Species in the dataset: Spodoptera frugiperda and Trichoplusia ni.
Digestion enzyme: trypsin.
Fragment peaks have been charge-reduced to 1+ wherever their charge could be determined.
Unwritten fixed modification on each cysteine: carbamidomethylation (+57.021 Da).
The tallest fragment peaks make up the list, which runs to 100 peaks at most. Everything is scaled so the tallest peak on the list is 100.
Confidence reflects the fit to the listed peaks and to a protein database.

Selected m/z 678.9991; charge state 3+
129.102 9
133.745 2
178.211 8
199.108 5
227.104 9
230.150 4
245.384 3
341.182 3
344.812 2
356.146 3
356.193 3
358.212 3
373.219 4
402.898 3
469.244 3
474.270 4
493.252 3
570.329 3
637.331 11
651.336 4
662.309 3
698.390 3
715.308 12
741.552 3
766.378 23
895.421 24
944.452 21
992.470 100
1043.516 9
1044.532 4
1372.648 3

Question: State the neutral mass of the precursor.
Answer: Evaluating 3 × (m/z − 1.00728) gives 2033.975 Da.

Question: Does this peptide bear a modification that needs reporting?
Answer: No.

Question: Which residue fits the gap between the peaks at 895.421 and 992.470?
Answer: The match is proline (P): gap 97.049, residue mass 97.053.

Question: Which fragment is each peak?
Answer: 199.108 -> b4-NH3^2 | 227.104 -> internal PE | 230.150 -> b2 | 341.182 -> b7-NH3^2 | 356.146 -> internal PEE | 356.193 -> y3-NH3 | 373.219 -> y3 | 469.244 -> internal PSGVQ | 474.270 -> y4 | 570.329 -> b6 | 637.331 -> y5 | 698.390 -> b7 | 766.378 -> y6 | 895.421 -> y7 | 944.452 -> b9 | 992.470 -> y8 | 1043.516 -> b10

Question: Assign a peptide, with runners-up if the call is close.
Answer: TKPSGVQMDVPEEYTPTR 0.99

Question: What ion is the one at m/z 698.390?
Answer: The peak at m/z 698.390 comes from b7, that is, the first 7 residues (TKPSGVQ), charge 1+.

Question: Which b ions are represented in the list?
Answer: b2, b6, b7, b9 and b10.

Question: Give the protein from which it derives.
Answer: Uncharacterized protein LOC113497216 (LOC113497216, A0A7E5VVU1, Trichoplusia ni), residues 735 to 752.